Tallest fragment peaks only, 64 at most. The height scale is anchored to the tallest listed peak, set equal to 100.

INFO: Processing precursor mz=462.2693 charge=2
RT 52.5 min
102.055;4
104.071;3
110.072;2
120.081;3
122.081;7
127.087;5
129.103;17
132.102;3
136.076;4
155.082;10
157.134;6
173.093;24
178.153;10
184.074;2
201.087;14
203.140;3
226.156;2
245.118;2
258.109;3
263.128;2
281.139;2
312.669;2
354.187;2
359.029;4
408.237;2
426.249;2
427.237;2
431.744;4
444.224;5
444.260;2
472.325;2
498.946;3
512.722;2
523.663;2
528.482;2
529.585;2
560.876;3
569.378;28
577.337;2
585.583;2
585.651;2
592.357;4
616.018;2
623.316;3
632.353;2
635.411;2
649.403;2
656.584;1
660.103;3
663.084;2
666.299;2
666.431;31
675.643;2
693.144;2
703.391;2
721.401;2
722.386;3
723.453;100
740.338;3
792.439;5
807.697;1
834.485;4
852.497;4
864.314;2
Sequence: AEGPPRLAI (confident, 99%)
Modifications: none
Calculated monoisotopic mass: 922.5236 Da
Matched intensity: 64%
Cleavages seen: 7 of 8
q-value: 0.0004
Protein match: Myeloid leukemia factor 2 (MLF2, Q15773)
Labelled peaks: 132.10 -> y1 | 203.14 -> y2 | 472.33 -> y4 | 569.38 -> y5 | 666.43 -> y6 | 723.45 -> y7 | 852.50 -> y8 | 201.09 -> b2 | 258.11 -> b3 | 721.40 -> b7 | 792.44 -> b8 | 649.40 -> y6-NH3 | 834.49 -> y8-H2O | 703.39 -> b7-H2O | 173.09 -> a2 | 127.09 -> int GP-CO | 155.08 -> int GP | 408.24 -> int GPPR | 102.06 -> imm E

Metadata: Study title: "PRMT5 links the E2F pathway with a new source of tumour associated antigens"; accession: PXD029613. Sample origin: Homo sapiens. Sample conditions: strain: HCT116; material: colon cancer cells. Proteolytic digestion was not part of the sample preparation. Instrument for these spectra: Orbitrap Fusion Lumos.